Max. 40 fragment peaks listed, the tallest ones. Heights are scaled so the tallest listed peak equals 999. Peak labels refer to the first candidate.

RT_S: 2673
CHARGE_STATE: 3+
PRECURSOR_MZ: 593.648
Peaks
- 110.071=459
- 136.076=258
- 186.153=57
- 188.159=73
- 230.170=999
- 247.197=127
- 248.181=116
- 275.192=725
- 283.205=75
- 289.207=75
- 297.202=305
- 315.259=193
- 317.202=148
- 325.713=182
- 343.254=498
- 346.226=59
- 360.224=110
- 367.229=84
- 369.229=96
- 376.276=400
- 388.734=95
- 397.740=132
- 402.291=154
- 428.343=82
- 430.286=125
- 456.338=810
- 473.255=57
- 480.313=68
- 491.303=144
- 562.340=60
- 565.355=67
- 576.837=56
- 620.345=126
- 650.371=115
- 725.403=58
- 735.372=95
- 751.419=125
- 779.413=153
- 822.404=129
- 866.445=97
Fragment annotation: 376.276 (y_1), 491.303 (y_2), 620.345 (y_3), 735.372 (y_4), 822.404 (y_5), 343.254 (b_1), 456.338 (b_2), 297.202 (b_3^2+), 325.713 (b_4^2+), 369.229 (b_5^2+), 397.740 (b_6^2+), 360.224 (b_5-H2O^2+), 388.734 (b_6-H2O^2+), 315.259 (a_1), 428.343 (a_2), 110.071 (imm. H), 136.076 (imm. Y), 230.170 (tag ion)
Match: [+229.1629]-IIHGSGYSDEDK[+229.1629] [99%]
Molecular formula: C72[13C]8H125N17[15N]2O26
Explained intensity: 66%
Protein: Guanine nucleotide-binding protein G(q) subunit alpha (Gnaq, P21279)
Protein's organism: Mus musculus
Measured neutral mass: 1777.922 Da

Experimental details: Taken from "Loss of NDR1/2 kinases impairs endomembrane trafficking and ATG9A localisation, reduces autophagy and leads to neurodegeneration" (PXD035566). The biological source of the sample is Mus musculus. The sample: strain: C57BL/6J background; material: hippocampus; time: postnatal day 20; extract: total proteome (phospho-enrichment flow-through), high-pH reversed-phase fraction; tmt mix: 5 control and 5 Ndr1/2 double knockout hippocampi; fraction: high-pH fraction 4. Proteolysis: trypsin. The instrument in this experiment was Orbitrap Eclipse; ions were fragmented by HCD.